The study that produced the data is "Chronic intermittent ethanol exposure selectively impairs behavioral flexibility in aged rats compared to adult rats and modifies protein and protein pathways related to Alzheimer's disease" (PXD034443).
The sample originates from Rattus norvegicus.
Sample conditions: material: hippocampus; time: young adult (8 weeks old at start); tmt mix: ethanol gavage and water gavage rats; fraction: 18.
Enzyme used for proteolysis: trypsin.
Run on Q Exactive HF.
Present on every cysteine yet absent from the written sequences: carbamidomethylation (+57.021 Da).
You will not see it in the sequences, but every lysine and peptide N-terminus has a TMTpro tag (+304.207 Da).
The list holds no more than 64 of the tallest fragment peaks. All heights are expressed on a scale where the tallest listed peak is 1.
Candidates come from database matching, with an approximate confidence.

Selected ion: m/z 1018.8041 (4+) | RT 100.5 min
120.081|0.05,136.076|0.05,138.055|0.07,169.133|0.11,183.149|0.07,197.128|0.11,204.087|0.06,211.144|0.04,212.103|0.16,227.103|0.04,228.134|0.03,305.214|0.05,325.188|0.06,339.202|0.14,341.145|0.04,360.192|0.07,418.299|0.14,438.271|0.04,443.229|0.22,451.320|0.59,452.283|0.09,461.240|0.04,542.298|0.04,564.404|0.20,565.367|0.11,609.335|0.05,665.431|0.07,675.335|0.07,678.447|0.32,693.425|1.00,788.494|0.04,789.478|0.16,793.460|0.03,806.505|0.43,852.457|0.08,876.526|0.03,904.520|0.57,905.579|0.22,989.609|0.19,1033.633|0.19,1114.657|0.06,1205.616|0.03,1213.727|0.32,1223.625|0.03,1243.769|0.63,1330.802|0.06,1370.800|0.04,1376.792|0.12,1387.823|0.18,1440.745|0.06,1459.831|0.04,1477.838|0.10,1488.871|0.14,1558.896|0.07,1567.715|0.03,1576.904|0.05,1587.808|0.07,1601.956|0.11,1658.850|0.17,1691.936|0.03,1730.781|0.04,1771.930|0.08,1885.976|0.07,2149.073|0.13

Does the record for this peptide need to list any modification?
The answer is no.

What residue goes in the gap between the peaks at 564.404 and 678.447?
A residue mass of 114.043, that of asparagine (N), matches the observed gap of 114.043.

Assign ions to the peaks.
  120.081 imm. F
  136.076 imm. Y
  169.133 int(PV-CO)
  183.149 int(LP-CO)
  197.128 int(PV)
  211.144 int(LP)
  212.103 int(PN)
  228.134 int(NL)
  305.214 tag ion
  325.188 int(PNL)
  339.202 int(PIQ)
  360.192 int(PVY)
  438.271 int(PIQV)
  451.320 y1
  452.283 b1
  461.240 int(PVYT)
  564.404 y2
  565.367 b2
  665.431 a4
  675.335 int(PVYTVD)
  678.447 y3
  693.425 b4
  788.494 y4-H2O
  789.478 y4-NH3
  806.505 y4
  876.526 a6
  904.520 b6
  905.579 y5
  1033.633 y6
  1114.657 b8
  1213.727 b9
  1243.769 y8
  1330.802 y9
  1370.800 y10-NH3
  1376.792 b10
  1387.823 y10
  1459.831 b11-H2O
  1477.838 b11
  1488.871 y11
  1558.896 b12-H2O
  1576.904 b12
  1601.956 y12
  1691.936 b13

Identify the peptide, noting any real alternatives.
FLGAPNLPVYTVDCSSSGTSILTGSPIQVQNIK (almost certain, 99%)

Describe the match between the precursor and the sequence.
Computed m/z 1018.8035, giving +0.6 ppm error.

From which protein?
Structural maintenance of chromosomes flexible hinge domain containing 1 (Smchd1, A0A8I6GAU4), residues 1058 to 1090; number of other genes with the same peptide: 1.